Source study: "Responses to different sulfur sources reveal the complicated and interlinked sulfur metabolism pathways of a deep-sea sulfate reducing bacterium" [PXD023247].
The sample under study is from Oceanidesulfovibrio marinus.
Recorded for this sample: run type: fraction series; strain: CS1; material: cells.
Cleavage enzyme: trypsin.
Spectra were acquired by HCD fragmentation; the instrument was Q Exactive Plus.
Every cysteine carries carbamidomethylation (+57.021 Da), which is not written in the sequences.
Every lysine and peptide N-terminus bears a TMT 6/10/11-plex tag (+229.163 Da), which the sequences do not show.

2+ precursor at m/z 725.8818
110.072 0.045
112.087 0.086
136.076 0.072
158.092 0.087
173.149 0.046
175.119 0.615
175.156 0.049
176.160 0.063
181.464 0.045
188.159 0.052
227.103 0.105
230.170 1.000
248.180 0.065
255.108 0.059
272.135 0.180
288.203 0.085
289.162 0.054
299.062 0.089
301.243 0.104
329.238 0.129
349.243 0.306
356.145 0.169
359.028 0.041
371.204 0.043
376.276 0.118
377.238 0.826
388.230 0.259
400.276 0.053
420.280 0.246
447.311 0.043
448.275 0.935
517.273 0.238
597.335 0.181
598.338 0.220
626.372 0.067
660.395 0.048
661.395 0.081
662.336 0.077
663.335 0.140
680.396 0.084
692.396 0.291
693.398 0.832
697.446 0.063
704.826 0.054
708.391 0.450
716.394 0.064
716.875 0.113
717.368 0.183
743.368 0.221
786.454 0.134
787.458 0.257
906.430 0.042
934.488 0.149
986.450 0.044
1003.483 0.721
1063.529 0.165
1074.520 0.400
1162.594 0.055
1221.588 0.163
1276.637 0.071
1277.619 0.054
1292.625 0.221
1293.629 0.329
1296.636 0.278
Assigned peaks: 112.09 is imm(R-17), 136.08 is imm(Y), 158.09 is y1-17, 175.12 is y1, 227.10 is int PE, 230.17 is intact tag, 272.14 is y2-17, 289.16 is y2, 349.24 is a1, 356.15 is int PEE, 371.20 is y3-17, 377.24 is b1, 388.23 is y3, 420.28 is a2, 448.28 is b2, 517.27 is y4, 680.40 is a4, 708.39 is b4, 716.88 is precursor-18^2, 717.37 is precursor-17^2, 743.37 is y6, 906.43 is y7, 934.49 is b6, 986.45 is y8-17, 1003.48 is y8, 1063.53 is b7, 1074.52 is y9, 1162.59 is b8, 1276.64 is b9
Proposed sequence: FAPYPEEVNR 0.99
Modifications: only the fixed ones; Elemental formula: C64[13C]4H100N15[15N]O19; Explained intensity: 63%; Backbone bonds with an ion: 8 of 9; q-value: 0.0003; Precursor neutral mass: 1449.749 Da; Residues the ladder does not order: P5-E6